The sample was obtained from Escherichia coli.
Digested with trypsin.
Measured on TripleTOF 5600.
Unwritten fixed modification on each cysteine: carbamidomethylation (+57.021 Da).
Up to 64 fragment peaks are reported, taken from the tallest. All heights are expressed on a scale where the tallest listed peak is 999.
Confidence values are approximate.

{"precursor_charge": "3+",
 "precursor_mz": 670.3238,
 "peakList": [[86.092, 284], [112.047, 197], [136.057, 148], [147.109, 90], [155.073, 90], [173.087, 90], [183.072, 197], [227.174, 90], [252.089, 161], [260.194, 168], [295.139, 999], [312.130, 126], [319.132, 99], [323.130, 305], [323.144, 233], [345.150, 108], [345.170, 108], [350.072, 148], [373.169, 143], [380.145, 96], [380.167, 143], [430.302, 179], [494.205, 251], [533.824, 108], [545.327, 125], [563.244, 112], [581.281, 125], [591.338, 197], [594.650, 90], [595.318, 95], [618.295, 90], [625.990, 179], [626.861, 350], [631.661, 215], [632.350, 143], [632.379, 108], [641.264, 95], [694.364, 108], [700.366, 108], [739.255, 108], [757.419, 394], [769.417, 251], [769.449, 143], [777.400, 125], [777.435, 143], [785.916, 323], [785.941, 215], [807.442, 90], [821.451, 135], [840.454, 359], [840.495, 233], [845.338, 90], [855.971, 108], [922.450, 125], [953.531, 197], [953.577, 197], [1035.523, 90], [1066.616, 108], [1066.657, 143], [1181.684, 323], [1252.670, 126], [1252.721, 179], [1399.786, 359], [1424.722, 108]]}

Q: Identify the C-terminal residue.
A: Lysine, K.

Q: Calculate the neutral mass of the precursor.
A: Applying (m/z − 1.00728) × 3 yields 2007.950 Da.

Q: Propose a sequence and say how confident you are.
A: EAS(+79.97)AGNFADLLAHSDGLIK - 99%

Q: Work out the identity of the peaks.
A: 260.19 (y2+), 430.30 (y4+), 545.33 (y5+), 632.35 (y6+), 769.42 (y7+), 840.45 (y8+), 953.53 (y9+), 1066.62 (y10+), 533.82 (y10++), 591.34 (y11++), 1252.67 (y12+), 1399.79 (y13+), 757.42 (y14++), 785.92 (y15++), 777.40 (y15-NH3++), 350.07 (b3-H2O+), 739.26 (b7-H2O+), 845.34 (b9-H3PO4+), 373.17 (internal SDGL)

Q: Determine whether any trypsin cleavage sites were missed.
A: No missed sites.

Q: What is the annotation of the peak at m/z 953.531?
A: Peak m/z 953.531 -> y9+: the last 9 residues (LAHSDGLIK), charge 1+.

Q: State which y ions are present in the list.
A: y2, y4, y5, y6, y7, y8, y9, y10, y11, y12, y13, y14 and y15.

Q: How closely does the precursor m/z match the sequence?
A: We calculate m/z 670.3174, so the error is +9.6 ppm.